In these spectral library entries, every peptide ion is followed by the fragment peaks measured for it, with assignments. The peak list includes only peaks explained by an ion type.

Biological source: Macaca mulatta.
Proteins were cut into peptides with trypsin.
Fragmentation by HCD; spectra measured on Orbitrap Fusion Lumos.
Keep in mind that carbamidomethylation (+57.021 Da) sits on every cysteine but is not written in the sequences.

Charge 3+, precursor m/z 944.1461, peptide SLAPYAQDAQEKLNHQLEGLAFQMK
    173.13: 100% <a2>
    201.12: 95% <b2>
    233.13: 57% <int(PY-CO)>
    261.12: 32% <int(PY)>
    272.16: 24% <b3>
    276.14: 7% <int(FQ)>
    278.15: 23% <y2>
    315.13: 7% <int(AQD)>
    332.16: 37% <int(APY)>
    388.20: 8% <y3-H2O>
    389.19: 14% <y3-NH3>
    403.20: 7% <int(APYA)>
    406.21: 14% <y3>
    460.22: 15% <int(PYAQ)>
    553.28: 23% <y4>
    575.25: 19% <int(PYAQD)>
    624.32: 23% <y5>
    651.34: 8% <y11(2+)>
    737.41: 6% <y6>
    794.43: 30% <y7>
    828.95: 8% <y14(2+)>
    853.76: 70% <y22(3+)>
    877.44: 26% <y23(3+)>
    923.47: 25% <y8>
    984.51: 6% <y17-NH3(2+)>
    993.02: 20% <y17(2+)>
    1036.55: 38% <y9>
    1042.02: 8% <y18-NH3(2+)>
    1050.53: 25% <y18(2+)>
    1106.05: 19% <y19-NH3(2+)>
    1114.57: 20% <y19(2+)>
    1141.57: 22% <y20-NH3(2+)>
    1147.59: 10% <y10-NH3>
    1150.08: 41% <y20(2+)>
    1164.61: 16% <y10>
    1223.10: 7% <y21-NH3(2+)>
    1231.62: 21% <y21(2+)>
    1271.63: 11% <y22-NH3(2+)>
    1280.14: 52% <y22(2+)>
    1301.67: 12% <y11>
    1315.66: 8% <y23(2+)>
    1316.16: 15% <y23(2+)+i>
    1415.72: 17% <b13>
    1528.80: 7% <y13>
    1529.79: 10% <y13+i>
P(correct): 99%